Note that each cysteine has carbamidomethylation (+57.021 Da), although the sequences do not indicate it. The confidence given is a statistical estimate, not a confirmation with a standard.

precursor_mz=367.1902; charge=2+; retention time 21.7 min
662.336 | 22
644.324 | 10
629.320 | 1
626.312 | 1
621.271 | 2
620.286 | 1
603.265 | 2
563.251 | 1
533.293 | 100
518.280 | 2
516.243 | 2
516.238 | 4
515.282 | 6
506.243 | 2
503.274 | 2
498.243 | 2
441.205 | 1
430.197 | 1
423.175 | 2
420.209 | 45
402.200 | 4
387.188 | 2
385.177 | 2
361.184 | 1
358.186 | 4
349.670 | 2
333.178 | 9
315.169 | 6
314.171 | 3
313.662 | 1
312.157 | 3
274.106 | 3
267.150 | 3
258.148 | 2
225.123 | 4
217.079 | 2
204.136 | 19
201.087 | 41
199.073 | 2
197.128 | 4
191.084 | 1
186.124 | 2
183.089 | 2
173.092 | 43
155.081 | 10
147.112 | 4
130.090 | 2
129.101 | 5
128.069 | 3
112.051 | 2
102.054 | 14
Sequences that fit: {"AELSEGK": "99%"}
Elemental formula: C30H52N8O13; Theoretical neutral mass: 732.3654 Da; Precursor mass error: +0.6 ppm; Share of listed intensity explained: 84%; Protein match: Tropomyosin alpha-1 chain (TPM1, P09493); Protein positions: 183-189; Organism: Homo sapiens; Order not shown by the fragments: none
Marked peaks: immonium E = 102.05, y1-H2O+ = 129.10, y1+ = 147.11, a2+ = 173.09, y2-H2O+ = 186.12, b2+ = 201.09, y2+ = 204.14, y5-H2O++ = 258.15, y5++ = 267.15, int. SEG = 274.11, b3+ = 314.17, y3-H2O+ = 315.17, y3+ = 333.18, p-H2O++ = 358.19, int. LSEG = 387.19, y4-H2O+ = 402.20, y4+ = 420.21, y5-H2O+ = 515.28, y5+ = 533.29, y6-H2O+ = 644.32, y6+ = 662.34

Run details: The study covers Homo sapiens and Trypanosoma cruzi cruzi. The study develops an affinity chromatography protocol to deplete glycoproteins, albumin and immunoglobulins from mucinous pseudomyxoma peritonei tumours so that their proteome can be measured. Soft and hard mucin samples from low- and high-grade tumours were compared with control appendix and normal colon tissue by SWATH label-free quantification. Protein digestion was performed with trypsin. Measurements were performed with TripleTOF 6600 as the instrument.